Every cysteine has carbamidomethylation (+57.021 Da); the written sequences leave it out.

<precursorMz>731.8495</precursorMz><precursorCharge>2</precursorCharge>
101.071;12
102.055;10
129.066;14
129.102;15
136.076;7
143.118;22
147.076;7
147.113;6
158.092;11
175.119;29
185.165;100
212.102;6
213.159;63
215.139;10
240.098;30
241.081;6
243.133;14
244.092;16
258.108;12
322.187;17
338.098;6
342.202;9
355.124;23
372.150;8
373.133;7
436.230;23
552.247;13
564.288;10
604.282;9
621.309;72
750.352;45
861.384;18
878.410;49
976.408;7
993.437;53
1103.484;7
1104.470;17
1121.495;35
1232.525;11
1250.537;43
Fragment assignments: {"175.119": "y1", "322.187": "y2", "436.230": "y3", "564.288": "y4", "621.309": "y5", "750.352": "y6", "878.410": "y7", "993.437": "y8", "1121.495": "y9", "1250.537": "y10", "213.159": "b2", "342.202": "b3", "158.092": "y1-NH3", "604.282": "y5-NH3", "861.384": "y7-NH3", "976.408": "y8-NH3", "1103.484": "y9-H2O", "1104.470": "y9-NH3", "552.247": "y9-H2O^2", "1232.525": "y10-H2O", "185.165": "a2", "215.139": "internal LE-CO", "240.098": "internal EQ-H2O", "243.133": "internal LE", "244.092": "internal QD", "258.108": "internal EQ", "355.124": "internal EQD-H2O", "372.150": "internal QDQ", "373.133": "internal EQD", "101.071": "immonium Q", "102.055": "immonium E"}
Possible sequences:
1. VLEQDQEGQNFR	99%
Mods: none
Share of listed intensity explained: 90%
Bond coverage: 10 of 11
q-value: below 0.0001
Protein's organism: Phaeodactylum tricornutum
Measured neutral mass: 1461.684 Da

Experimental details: Sample source (organism): Phaeodactylum tricornutum. Proteins were digested with trypsin. Analysis was carried out on Q Exactive Plus.